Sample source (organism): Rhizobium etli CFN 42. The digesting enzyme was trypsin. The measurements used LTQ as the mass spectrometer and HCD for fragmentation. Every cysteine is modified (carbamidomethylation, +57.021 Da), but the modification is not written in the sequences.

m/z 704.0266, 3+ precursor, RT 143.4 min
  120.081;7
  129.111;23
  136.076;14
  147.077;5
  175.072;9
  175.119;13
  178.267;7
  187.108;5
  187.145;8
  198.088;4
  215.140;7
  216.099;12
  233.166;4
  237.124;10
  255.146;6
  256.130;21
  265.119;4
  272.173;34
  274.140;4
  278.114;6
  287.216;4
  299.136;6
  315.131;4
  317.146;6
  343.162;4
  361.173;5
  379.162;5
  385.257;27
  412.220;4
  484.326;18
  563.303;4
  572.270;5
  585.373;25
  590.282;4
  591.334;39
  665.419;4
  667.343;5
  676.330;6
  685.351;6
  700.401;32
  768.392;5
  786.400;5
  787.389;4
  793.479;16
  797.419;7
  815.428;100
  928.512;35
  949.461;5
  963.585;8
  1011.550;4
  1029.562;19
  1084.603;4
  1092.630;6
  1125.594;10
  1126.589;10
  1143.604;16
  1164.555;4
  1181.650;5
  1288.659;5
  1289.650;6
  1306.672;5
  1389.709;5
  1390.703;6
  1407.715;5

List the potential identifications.
SSVSQTLTYNTLDDTVLPR, probability 99%

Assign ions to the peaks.
y(1) = 175.12, y(2) = 272.17, y(3) = 385.26, y(4) = 484.33, y(5) = 585.37, y(6) = 700.40, y(7) = 815.43, y(8) = 928.51, y(9) = 1029.56, y(10) = 1143.60, y(11) = 1306.67, y(12) = 1407.72, b(2) = 175.07, b(3) = 274.14, b(4) = 361.17, b(6) = 590.28, y(2)-NH3 = 255.15, y(7)-H2O = 797.42, y(9)-H2O = 1011.55, y(10)-H2O = 1125.59, y(10)-H2O++ = 563.30, y(11)-H2O = 1288.66, y(11)-NH3 = 1289.65, y(12)-H2O = 1389.71, b(3)-H2O = 256.13, b(4)-H2O = 343.16, b(6)-H2O = 572.27, b(7)-H2O = 685.35, b(8)-H2O = 786.40, b(8)-NH3 = 787.39, b(9)-H2O = 949.46, b(11)-H2O = 1164.56, a(2) = 147.08, int(SV) = 187.11, int(TL-CO) = 187.15, int(SQ-H2O) = 198.09, int(TL) = 215.14, int(SQ) = 216.10, int(TY-CO) = 237.12, int(TY) = 265.12, int(YN) = 278.11, int(SQT-H2O) = 299.14, int(SQT) = 317.15, int(TYN) = 379.16, Imm-Y = 136.08, y(10)-H2O M+1 = 1126.59, y(12)-H2O M+1 = 1390.70

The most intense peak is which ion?
The ion observed at m/z 815.428 is y(7). It represents the last 7 residues (DDTVLPR), charge 1+.

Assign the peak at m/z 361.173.
Ion b(4) is the peak at m/z 361.173: the first 4 residues (SSVS), charge 1+.

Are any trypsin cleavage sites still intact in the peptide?
No.

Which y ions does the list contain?
y1, y2, y3, y4, y5, y6, y7, y8, y9, y10, y11 and y12.